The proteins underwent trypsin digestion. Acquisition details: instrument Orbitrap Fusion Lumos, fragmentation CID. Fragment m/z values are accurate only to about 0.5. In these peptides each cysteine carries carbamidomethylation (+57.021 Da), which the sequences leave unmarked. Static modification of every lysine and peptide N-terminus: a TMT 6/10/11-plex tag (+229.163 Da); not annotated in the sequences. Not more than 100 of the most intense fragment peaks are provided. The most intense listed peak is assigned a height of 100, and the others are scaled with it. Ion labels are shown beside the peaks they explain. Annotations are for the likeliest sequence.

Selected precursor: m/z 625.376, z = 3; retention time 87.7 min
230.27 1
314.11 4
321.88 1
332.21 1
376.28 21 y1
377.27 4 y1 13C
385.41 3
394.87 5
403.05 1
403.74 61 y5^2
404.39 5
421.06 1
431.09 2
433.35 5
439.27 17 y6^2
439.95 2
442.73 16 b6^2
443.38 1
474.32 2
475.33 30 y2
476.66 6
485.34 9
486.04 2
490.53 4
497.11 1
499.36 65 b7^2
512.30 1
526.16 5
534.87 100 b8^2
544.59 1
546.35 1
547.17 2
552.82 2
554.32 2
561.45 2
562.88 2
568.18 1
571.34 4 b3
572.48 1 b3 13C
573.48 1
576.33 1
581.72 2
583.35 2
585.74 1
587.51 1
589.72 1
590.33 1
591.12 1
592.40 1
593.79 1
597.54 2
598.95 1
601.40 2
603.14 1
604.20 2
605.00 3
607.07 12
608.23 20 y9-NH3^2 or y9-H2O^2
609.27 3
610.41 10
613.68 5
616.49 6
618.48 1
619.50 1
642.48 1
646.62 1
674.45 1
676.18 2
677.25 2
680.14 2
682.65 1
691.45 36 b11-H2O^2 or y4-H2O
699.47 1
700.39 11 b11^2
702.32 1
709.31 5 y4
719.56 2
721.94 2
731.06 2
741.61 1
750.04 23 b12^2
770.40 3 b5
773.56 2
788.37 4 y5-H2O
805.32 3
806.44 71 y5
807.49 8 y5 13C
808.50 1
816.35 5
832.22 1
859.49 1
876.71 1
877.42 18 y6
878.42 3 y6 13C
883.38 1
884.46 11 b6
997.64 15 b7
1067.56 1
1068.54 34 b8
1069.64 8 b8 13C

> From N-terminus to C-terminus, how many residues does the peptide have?
Residue count: 13.

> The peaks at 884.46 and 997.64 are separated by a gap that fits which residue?
The distance between the peaks is 113.18, which fits the residue mass of leucine or isoleucine (L/I), 113.08.

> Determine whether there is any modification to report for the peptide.
No, none.

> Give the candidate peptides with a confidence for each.
LVEAQNIAPSFVK
Match confidence: 0.99